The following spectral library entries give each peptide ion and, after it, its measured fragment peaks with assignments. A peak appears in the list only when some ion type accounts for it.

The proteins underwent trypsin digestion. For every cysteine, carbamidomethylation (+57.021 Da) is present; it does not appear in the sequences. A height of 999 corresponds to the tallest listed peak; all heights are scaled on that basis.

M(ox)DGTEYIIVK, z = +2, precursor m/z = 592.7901
246.18 405 y2
359.26 626 y3
510.27 139 y9-H2O++
635.40 473 y5
762.33 200 b7-CH4SO
764.46 649 y6
865.50 494 y7
904.51 279 y8-H2O
922.52 999 y8
1037.54 163 y9
Confidence: secure, 99%

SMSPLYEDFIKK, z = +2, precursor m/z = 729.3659
275.21 19 y2
306.11 55 b3
408.13 11 int(YED)
503.25 11 int(PLYE)
516.24 38 b5
535.35 38 y4
611.32 84 y10-H2O++
618.27 20 int(PLYED)
650.38 33 y5
677.34 14 y11-NH3++
685.85 20 y11++
720.36 29 precursor-H2O++
779.43 65 y6
808.34 11 b7
942.49 52 y7
1055.57 31 y8
1152.63 39 y9
1239.65 585 y10
1457.72 999 precursor
Confidence: secure, 99%

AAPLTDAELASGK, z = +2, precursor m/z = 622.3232
353.22 10 b4
362.20 10 y4
475.28 37 y5
586.81 36 y12++
604.32 24 y6
675.36 69 y7
790.39 67 y8
891.44 150 y9
1004.52 23 y10
1083.56 140 y11-H2O
1101.57 999 y11
Confidence: secure, 99%

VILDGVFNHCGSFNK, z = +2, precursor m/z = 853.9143
326.24 15 b3
441.26 20 b4
552.27 19 y5
712.30 39 y6
804.38 20 y14++
963.41 10 y8
995.52 12 b9
1110.48 13 y9
1266.56 64 y11
1494.66 121 y13
1706.82 999 precursor
Confidence: secure, 99%

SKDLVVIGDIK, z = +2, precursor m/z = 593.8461
242.18 61 y2-H2O
331.16 257 b3
375.22 88 y3
414.24 115 y4-H2O
427.21 64 b4-NH3
432.24 252 y4
444.24 235 b4
525.30 33 b5-H2O
543.31 308 b5
545.33 251 y5
550.33 157 y10++
626.39 38 y6-H2O
642.38 207 b6
644.39 999 y6
743.46 409 y7
755.46 66 b7
856.55 417 y8
927.52 149 b9
971.58 406 y9
1186.69 930 precursor
Confidence: secure, 99%

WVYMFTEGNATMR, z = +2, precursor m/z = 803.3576
258.16 387 a2
442.18 25 int(YMF)
449.21 259 b3
478.24 56 y4
504.73 39 y9-H2O++
513.73 91 y9++
592.28 40 y5
649.31 247 y6
651.78 40 y11-H2O++
652.28 103 y11-NH3++
727.33 46 b5
810.36 36 b6-H2O
879.40 397 y8
1026.47 999 y9
1157.51 264 y10
1320.58 269 y11
Confidence: secure, 99%